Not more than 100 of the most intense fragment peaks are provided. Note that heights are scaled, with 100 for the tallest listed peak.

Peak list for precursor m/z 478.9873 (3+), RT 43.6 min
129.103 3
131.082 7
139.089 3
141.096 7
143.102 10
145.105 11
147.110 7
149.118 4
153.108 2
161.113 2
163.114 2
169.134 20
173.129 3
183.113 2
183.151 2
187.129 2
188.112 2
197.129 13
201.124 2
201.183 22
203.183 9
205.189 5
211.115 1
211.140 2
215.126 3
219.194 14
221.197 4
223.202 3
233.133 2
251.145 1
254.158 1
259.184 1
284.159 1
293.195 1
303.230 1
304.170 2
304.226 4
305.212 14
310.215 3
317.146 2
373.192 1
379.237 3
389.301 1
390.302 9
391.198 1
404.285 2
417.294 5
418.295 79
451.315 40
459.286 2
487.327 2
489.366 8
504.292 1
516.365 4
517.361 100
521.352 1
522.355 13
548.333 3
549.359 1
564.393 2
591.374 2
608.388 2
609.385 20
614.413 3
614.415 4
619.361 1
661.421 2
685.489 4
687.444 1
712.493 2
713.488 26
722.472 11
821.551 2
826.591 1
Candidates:
1) [iTRAQ8plex]-LVPVLSAK[iTRAQ8plex] [firm]
PTMs: an iTRAQ 8-plex tag on the N-terminus and an iTRAQ 8-plex tag on K8
Formula: C53[13C]14H119N15[15N]2O16
Calculated mass: 1433.9431 Da
Precursor error: -2.1 ppm
Matched intensity: 67%
Source protein: Transaldolase (TALDO1, P37837)
Position in protein: 270-277
Precursor neutral mass: 1433.940 Da
Fragment assignments: 517.361 b2 | 418.295 b1 | 451.315 y1 | 713.488 b4 | 609.385 y3 | 169.134 int. VP-CO | 305.212 whole tag | 522.355 y2 | 197.129 int. VP | 722.472 y4 | 390.302 a1 | 489.366 a2 | 614.415 b3 | 685.489 a4 | 173.129 int. LS-CO | 183.113 int. LS-H2O | 591.374 y3-H2O | 821.551 y5 | 201.124 int. LS

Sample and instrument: Species sampled: Homo sapiens. Recorded for this sample: strain: Calu-3; material: cells. Proteins were digested with trypsin. The spectra were recorded on TripleTOF 5600.